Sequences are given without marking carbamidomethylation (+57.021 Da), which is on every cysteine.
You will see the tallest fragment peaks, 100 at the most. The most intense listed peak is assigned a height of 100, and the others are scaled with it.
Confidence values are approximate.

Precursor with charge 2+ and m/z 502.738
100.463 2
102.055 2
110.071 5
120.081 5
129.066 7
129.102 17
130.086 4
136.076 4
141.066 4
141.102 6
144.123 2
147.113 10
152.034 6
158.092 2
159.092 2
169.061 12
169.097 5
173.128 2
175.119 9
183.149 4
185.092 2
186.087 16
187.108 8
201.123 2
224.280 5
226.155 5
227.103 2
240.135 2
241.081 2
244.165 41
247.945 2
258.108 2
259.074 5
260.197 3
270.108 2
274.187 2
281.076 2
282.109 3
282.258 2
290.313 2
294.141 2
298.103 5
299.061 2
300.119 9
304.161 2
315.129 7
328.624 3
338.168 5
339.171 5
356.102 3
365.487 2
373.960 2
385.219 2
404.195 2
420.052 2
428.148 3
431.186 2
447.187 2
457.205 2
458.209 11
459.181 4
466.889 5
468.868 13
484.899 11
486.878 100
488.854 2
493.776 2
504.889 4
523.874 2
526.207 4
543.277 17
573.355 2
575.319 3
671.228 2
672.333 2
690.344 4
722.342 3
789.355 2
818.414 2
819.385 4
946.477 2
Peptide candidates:
1. GQEFPSDPK (0.99)
Formula: C44H65N11O16
Explained intensity: 35%
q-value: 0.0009
Fragment matches: immonium E at 102.055, immonium F at 120.081, y1-18 at 129.102, y1-17 at 130.086, y1 at 147.113, a2 at 158.092, b2-17 at 169.061, b2 at 186.087, y2-18 at 226.155, y2 at 244.165, internal-PSD-18 at 282.109, b3-17 at 298.103, internal-PSD at 300.119, b3 at 315.129, internal-FPSD at 447.187, y5 at 543.277, y6-18 at 672.333, y6 at 690.344, y7 at 819.385

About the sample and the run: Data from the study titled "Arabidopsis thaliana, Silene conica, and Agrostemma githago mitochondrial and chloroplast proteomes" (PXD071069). Experimental condition: organism: Arabidopsis thaliana; strain: Col-0; material: purified chloroplasts from rosette leaves; time: about 9 weeks after sowing; medium: potting mix, short day (10 h light); extract: PreOmics iST lysis, S-trap tryptic digest. Digest: trypsin. Run on Q Exactive HF, fragmented with HCD.